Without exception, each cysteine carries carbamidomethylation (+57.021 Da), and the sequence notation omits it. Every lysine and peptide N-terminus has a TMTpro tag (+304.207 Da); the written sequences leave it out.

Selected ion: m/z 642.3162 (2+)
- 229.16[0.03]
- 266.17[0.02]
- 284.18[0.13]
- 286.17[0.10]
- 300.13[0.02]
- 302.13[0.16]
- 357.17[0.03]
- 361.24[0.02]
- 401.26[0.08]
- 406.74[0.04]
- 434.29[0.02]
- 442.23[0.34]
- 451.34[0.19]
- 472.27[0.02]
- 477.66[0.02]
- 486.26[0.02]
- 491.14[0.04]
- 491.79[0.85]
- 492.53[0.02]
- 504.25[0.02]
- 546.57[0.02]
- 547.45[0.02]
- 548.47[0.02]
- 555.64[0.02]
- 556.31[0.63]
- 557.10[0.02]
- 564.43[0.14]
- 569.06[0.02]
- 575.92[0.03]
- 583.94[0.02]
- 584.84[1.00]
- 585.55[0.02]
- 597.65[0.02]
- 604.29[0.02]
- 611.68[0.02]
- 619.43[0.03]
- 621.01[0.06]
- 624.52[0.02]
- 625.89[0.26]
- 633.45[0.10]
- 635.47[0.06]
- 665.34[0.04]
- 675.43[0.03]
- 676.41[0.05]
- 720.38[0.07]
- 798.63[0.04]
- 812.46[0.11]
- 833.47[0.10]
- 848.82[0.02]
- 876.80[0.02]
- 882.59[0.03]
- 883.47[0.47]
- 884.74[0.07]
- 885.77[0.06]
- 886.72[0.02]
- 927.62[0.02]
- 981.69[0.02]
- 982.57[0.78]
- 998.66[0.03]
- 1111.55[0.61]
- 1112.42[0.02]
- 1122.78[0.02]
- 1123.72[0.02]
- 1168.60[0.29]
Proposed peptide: EACFAVEGP
Reliability: 0.99
Modified residues: only the fixed ones
Formula: C50[13C]7H87N11[15N]2O18S
Calculated mass: 1282.6188 Da
Precursor error: -0.8 ppm
Bonds covered: 7 of 8
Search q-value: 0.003
Source protein: Albumin (ALB, P02769)
Cleavage: one end was not made by the enzyme
Stretches of unproven order: A2-C3
Fragment matches:
284.18: y3-H2O
302.13: y3
401.26: y4
434.29: b1
472.27: y5
619.43: y6
633.45: prec-H2O²⁺
665.34: b3
812.46: b4
883.47: b5
982.57: b6
1111.55: b7
1112.42: b7 M+1
1168.60: b8

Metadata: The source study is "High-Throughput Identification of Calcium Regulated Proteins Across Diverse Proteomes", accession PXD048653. The sample analysed here came from Homo sapiens. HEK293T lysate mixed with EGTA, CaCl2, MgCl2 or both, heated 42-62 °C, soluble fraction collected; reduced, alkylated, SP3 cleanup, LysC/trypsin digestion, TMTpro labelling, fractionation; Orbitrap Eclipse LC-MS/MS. Sample details: strain: HEK293T; material: cell lysate, soluble fraction after heating; treatment: thermal gradient 42-62 °C (PISA); fraction: 3. Proteins were subjected to digestion with trypsin. Measured on Orbitrap Eclipse (CID). The fragment scans are low resolution (about ±0.5 m/z).